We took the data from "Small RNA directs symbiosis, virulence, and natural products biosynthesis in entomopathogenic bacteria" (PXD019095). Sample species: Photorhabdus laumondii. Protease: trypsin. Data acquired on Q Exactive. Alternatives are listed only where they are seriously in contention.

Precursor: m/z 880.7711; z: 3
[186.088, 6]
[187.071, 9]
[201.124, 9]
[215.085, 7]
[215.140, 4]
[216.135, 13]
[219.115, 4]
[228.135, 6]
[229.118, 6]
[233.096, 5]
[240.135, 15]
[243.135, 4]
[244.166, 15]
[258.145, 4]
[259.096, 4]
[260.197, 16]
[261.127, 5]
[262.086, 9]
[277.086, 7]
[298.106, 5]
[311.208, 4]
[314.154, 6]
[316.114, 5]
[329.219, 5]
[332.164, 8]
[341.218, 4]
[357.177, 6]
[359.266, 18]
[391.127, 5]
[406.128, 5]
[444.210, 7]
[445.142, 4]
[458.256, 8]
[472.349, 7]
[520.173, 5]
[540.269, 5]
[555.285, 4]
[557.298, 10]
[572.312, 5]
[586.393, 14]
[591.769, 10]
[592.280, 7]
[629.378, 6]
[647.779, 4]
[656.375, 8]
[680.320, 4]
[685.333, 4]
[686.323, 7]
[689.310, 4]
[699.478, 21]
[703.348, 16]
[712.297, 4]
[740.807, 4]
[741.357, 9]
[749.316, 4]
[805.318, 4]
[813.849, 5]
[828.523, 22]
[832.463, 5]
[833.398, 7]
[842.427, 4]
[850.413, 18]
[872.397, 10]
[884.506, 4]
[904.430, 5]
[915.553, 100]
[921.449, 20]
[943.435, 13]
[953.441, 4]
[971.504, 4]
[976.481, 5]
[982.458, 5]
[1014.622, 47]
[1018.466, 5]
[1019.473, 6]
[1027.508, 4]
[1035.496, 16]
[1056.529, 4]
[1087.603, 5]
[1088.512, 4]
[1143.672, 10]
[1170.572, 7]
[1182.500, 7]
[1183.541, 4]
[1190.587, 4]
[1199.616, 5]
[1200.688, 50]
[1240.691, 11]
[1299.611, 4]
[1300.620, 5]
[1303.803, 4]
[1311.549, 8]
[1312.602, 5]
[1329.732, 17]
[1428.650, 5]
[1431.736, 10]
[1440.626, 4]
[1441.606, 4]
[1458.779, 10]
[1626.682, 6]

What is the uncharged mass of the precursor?
With 1.00728 as the proton mass, (m/z − 1.00728) × 3 = 2639.291 Da.

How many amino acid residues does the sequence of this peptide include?
23 residues long.

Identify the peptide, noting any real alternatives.
SKLENMFANM[+15.9949]EEGEVSELNIVLK
Estimated confidence: high, 99%

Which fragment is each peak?
186.088  internal AN
187.071  internal EG
201.124  internal EV-CO
215.140  internal LE-CO
216.135  b2
219.115  internal FA
228.135  internal LN
229.118  internal EV
243.135  internal LE
259.096  internal EE
260.197  y2
262.086  internal NM[+15.9949]
277.086  internal M[+15.9949]E
298.106  internal EEG-H2O
311.208  b3-H2O
316.114  internal EEG
329.219  b3
341.218  internal LNI
357.177  internal LEN
359.266  y3
391.127  internal NM[+15.9949]E
406.128  internal M[+15.9949]EE
444.210  internal SELN
458.256  b4
472.349  y4
520.173  internal NM[+15.9949]EE
555.285  b5-NH3
572.312  b5
586.393  y5
591.769  b10++
592.280  b10++ iso1
647.779  b11-NH3++
685.333  b6-H2O
686.323  b6-NH3
699.478  y6
703.348  b6
712.297  b12-NH3++
740.807  b13-NH3++
749.316  b13++
805.318  b14-NH3++
813.849  b14++
828.523  y7
833.398  b7-NH3
850.413  b7
904.430  b8-NH3
915.553  y8
921.449  b8
1014.622  y9
1018.466  b9-NH3
1035.496  b9
1143.672  y10
1200.688  y11
1329.732  y12
1440.626  b12
1458.779  y13
1626.682  b14

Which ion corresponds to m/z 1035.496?
That peak, m/z 1035.496, is b9: the first 9 residues (SKLENMFAN), charge 1+.

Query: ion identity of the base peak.
Identity of m/z 915.553: y8 - the last 8 residues (SELNIVLK), charge 1+.